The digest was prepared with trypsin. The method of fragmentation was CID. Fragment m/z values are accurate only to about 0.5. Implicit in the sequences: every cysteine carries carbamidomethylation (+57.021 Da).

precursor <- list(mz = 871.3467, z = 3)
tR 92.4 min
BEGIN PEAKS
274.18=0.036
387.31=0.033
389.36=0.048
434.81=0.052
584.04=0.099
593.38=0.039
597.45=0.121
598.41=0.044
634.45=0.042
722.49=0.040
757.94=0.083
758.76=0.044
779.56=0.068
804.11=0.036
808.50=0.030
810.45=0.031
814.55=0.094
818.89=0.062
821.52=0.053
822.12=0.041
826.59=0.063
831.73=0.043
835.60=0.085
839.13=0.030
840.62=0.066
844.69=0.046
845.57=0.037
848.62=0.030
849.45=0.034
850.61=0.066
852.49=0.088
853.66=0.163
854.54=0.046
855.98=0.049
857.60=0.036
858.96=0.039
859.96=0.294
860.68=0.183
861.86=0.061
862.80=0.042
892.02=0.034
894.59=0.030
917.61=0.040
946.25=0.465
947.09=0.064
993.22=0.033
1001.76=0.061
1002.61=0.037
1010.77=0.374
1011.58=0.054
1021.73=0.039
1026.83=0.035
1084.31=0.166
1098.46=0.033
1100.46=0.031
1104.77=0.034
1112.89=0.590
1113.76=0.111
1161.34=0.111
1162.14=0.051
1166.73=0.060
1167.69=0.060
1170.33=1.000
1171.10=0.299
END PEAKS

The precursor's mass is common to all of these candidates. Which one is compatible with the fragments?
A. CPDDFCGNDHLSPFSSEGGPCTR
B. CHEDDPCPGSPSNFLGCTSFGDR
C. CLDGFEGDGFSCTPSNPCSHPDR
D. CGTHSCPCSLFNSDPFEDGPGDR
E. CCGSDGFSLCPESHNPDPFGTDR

Option C: CLDGFEGDGFSCTPSNPCSHPDR.

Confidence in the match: 99%
Peak labels: b2 = 274.18, y3 = 387.31, y10(2+) or b11-18(2+) = 584.04, y11(2+) = 634.45, y13(2+) = 757.94, y15(2+) = 859.96, y16(2+) = 917.61, y17(2+) = 946.25, y18(2+) = 1010.77, y19(2+) = 1084.31, b10 = 1098.46, y20(2+) = 1112.89, y21(2+) = 1170.33